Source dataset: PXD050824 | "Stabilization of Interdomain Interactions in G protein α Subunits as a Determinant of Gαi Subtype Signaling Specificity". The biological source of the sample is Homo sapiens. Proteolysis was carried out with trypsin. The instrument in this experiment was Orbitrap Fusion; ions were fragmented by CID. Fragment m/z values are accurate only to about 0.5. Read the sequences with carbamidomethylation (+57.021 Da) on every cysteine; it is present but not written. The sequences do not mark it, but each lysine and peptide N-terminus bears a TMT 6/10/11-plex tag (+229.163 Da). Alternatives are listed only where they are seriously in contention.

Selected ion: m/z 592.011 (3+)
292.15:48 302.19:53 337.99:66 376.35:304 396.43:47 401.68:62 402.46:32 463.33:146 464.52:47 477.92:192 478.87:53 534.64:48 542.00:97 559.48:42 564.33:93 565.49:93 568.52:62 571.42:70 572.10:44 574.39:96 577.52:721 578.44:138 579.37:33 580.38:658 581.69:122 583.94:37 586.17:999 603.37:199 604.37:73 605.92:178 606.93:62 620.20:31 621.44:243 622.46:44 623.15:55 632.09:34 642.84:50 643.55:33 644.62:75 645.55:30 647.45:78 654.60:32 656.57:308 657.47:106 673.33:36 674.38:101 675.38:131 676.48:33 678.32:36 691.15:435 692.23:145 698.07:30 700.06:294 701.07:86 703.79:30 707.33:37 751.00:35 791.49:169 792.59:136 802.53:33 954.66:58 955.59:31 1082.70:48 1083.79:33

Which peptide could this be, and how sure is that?
TLSIFYQAGTSK (prob. 0.99)

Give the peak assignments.
376.35  y1
463.33  y2
464.52  y2 13C
477.92  b6 2+
542.00  b7 2+
564.33  y3
577.52  b8 2+
586.17  prec-H2O 3+
603.37  y4-H2O
605.92  b9 2+
621.44  y4
656.57  b10 2+
674.38  y5-H2O
675.38  y5-NH3
676.48  y5-NH3 13C
691.15  b11-H2O 2+
700.06  b11 2+
791.49  b5
954.66  b6
955.59  b6 13C
1082.70  b7
1083.79  b7 13C